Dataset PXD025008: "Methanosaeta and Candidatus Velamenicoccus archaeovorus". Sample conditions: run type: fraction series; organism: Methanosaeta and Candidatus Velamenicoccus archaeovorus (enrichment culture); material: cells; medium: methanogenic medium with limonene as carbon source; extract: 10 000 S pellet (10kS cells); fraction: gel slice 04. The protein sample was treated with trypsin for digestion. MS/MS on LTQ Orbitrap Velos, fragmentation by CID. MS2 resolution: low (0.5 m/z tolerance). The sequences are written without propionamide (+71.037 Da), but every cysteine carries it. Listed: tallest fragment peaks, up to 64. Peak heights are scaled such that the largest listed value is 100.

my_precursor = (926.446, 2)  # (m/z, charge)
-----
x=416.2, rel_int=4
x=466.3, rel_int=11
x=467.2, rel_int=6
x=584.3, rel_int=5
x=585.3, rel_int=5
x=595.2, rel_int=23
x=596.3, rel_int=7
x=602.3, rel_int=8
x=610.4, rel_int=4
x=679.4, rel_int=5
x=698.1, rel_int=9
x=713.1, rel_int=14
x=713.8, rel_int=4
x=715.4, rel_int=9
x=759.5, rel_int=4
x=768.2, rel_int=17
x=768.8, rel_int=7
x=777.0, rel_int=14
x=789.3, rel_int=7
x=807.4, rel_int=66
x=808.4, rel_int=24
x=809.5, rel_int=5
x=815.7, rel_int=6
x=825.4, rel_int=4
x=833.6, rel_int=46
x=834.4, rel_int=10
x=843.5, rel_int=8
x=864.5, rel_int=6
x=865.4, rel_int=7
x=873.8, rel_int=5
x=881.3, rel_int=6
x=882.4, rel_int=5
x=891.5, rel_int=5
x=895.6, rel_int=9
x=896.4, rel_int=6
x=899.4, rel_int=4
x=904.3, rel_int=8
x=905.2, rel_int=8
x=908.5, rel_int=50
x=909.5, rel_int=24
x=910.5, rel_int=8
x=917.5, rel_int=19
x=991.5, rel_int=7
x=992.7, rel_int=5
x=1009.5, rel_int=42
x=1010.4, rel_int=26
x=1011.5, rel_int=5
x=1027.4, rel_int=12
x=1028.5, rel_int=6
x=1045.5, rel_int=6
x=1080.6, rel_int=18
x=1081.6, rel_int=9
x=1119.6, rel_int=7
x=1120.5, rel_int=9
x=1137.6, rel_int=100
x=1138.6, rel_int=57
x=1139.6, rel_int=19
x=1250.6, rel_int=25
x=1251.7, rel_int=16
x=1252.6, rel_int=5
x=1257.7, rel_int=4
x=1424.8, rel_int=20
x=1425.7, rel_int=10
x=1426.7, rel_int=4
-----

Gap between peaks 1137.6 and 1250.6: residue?
A difference of 113.0 is observed; it matches leucine or isoleucine (L/I), residue mass 113.1.

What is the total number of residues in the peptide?
The peptide has 16 residues.

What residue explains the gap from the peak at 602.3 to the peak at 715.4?
The distance between the peaks is 113.1, which fits the residue mass of leucine or isoleucine (L/I), 113.1.

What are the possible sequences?
GEIQCIGATTPDEYRK
Probability correct: 0.99

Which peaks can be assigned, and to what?
y10 (1137.6); y6 (807.4); y10 13C (1138.6); y7 (908.5); y14++ (833.6); y8 (1009.5); y8 13C (1010.4); y11 (1250.6); y6 13C (808.4); y7 13C (909.5); y4 (595.2); y12 (1424.8); precursor-H2O++ (917.5); y9 (1080.6); y11 13C (1251.7); y13++ (777.0); y12++ (713.1); b10-H2O (1027.4); y3 (466.3); y12 13C (1425.7); y10-NH3 (1120.5); y9 13C (1081.6); b6 (715.4); b5 (602.3); b8 (843.5); y10-H2O (1119.6); y8-H2O (991.5); y6-H2O (789.3); y4 13C (596.3); b10 (1045.5); y8-H2O 13C (992.7); y7-NH3 (891.5); b5-NH3 (585.3); b5-H2O (584.3); b12 (1257.7); b8-H2O (825.4)

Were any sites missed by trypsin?
1: after R15.

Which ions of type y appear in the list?
y3, y4, y6, y7, y8, y9, y10, y11, y12, y13 and y14.